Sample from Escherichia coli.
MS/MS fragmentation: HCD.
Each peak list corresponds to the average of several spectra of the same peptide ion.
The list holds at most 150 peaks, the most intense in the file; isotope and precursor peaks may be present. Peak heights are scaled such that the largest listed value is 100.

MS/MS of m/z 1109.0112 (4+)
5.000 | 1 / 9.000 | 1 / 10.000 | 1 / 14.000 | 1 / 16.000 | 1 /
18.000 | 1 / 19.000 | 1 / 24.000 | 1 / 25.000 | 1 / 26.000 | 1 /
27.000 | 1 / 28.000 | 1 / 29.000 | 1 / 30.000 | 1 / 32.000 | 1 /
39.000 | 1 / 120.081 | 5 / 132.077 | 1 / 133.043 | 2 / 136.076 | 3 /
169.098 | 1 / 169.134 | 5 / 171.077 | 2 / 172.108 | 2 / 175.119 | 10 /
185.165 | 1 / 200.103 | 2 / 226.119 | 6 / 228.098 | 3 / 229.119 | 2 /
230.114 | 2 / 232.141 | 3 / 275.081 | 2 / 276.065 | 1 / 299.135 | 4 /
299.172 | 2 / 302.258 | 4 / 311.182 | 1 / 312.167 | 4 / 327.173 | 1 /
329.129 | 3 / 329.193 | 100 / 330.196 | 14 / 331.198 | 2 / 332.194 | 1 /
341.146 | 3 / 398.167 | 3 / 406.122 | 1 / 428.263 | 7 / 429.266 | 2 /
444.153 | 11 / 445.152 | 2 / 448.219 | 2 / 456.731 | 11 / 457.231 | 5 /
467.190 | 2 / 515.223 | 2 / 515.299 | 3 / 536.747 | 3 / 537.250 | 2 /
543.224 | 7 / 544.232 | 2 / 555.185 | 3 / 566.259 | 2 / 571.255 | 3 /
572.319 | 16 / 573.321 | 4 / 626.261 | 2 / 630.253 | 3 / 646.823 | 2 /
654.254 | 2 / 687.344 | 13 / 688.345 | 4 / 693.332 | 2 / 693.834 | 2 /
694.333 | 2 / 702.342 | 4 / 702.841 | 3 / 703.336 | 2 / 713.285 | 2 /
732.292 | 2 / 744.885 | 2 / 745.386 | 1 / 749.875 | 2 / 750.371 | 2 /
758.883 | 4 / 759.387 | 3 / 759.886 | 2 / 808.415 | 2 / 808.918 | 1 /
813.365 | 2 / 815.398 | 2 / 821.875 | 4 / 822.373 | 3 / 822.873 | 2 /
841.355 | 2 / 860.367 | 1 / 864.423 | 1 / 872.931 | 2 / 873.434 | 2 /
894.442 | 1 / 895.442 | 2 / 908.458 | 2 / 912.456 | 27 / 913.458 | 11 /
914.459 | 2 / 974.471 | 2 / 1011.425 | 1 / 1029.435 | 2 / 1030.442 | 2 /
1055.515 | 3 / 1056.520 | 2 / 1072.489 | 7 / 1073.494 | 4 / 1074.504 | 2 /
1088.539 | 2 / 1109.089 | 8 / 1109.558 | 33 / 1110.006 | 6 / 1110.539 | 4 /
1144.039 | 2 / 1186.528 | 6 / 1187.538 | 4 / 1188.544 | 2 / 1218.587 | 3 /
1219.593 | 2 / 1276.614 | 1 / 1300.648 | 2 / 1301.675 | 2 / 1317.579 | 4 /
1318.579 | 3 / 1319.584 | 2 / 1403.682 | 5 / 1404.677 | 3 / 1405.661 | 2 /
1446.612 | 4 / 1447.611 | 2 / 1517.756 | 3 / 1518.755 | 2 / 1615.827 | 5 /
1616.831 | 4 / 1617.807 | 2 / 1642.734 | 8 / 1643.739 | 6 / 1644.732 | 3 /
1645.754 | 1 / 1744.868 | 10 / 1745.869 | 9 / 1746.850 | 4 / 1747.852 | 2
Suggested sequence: GSTAQGGVIHFYGQIVEPAC[+57.0215]DVSTQSTPVEMNC[+57.0215]PQN[+0.9840]GSVPGR
Match confidence: 0.99
Alternative assignments: none close
Chemical formula: C186H290N54O66S3 | Matched intensity: 80% | Stretches of unproven order: G1-H10, F11-Y12, G13-Q14, P18-V22, S23-T27, P28-V29
Peak identities: 175.119 (y1) | 232.141 (y2) | 329.193 (y3) | 428.263 (y4) | 515.299 (y5) | 572.319 (y6) | 687.344 (y7) | 815.398 (y8) | 912.456 (y9) | 456.731 (y9++) | 1072.489 (y10) | 536.747 (y10++) | 1186.528 (y11) | 1317.579 (y12) | 1446.612 (y13) | 1642.734 (y15) | 821.875 (y15++) | 908.458 (b10) | 1218.587 (b12) | 1403.682 (b14) | 702.342 (b14++) | 758.883 (b15++) | 1615.827 (b16) | 808.415 (b16++) | 1744.868 (b17) | 872.931 (b17++) | 1144.039 (b22++) | 311.182 (y3-H2O) | 312.167 (y3-NH3) | 894.442 (y9-H2O) | 448.219 (y9-NH3++) | 813.365 (y15-NH3++) | 228.098 (b3-H2O) | 299.135 (b4-H2O) | 693.332 (b14-H2O++) | 749.875 (b15-H2O++) | 864.423 (b17-NH3++) | 169.098 (int. PA) | 172.108 (int. AQ-CO) | 200.103 (int. AQ) | 226.119 (int. PQ) | 229.119 (int. VE) | 230.114 (int. TQ) | 275.081 (int. NC[+57.0215]) | 276.065 (int. C[+57.0215]D) | 299.172 (int. GQI) | 329.129 (int. PAC[+57.0215]) | 341.146 (int. PQN[+0.9840]) | 398.167 (int. PQN[+0.9840]G) | 406.122 (int. MNC[+57.0215]) | 444.153 (int. PAC[+57.0215]D) | 543.224 (int. PAC[+57.0215]DV) | 571.255 (int. PVEMN) | 630.253 (int. PAC[+57.0215]DVS) | 120.081 (imm. F) | 133.043 (imm. C(cam)) | 136.076 (imm. Y) | 330.196 (y3 isotope) | 331.198 (y3 2nd isotope) | 429.266 (y4 isotope) | 445.152 (int. PAC[+57.0215]D isotope) | 457.231 (y9++ isotope) | 537.250 (y10++ isotope) | 544.232 (int. PAC[+57.0215]DV isotope) | 573.321 (y6 isotope) | 688.345 (y7 isotope) | 693.834 (b14-H2O++ isotope) | 694.333 (b14-H2O++ 2nd isotope) | 702.841 (b14++ isotope) | 703.336 (b14++ 2nd isotope) | 750.371 (b15-H2O++ isotope) | 759.387 (b15++ isotope) | 759.886 (b15++ 2nd isotope) | 808.918 (b16++ isotope) | 822.373 (y15++ isotope) | 822.873 (y15++ 2nd isotope) | 873.434 (b17++ isotope) | 895.442 (y9-H2O isotope) | 913.458 (y9 isotope) | 914.459 (y9 2nd isotope) | 1073.494 (y10 isotope) | 1074.504 (y10 2nd isotope) | 1187.538 (y11 isotope) | 1188.544 (y11 2nd isotope) | 1219.593 (b12 isotope) | 1318.579 (y12 isotope) | 1319.584 (y12 2nd isotope) | 1404.677 (b14 isotope) | 1405.661 (b14 2nd isotope) | 1447.611 (y13 isotope) | 1616.831 (b16 isotope) | 1643.739 (y15 isotope) | 1644.732 (y15 2nd isotope) | 1645.754 (y15 3rd isotope) | 1745.869 (b17 isotope) | 1746.850 (b17 2nd isotope) | 1747.852 (b17 3rd isotope)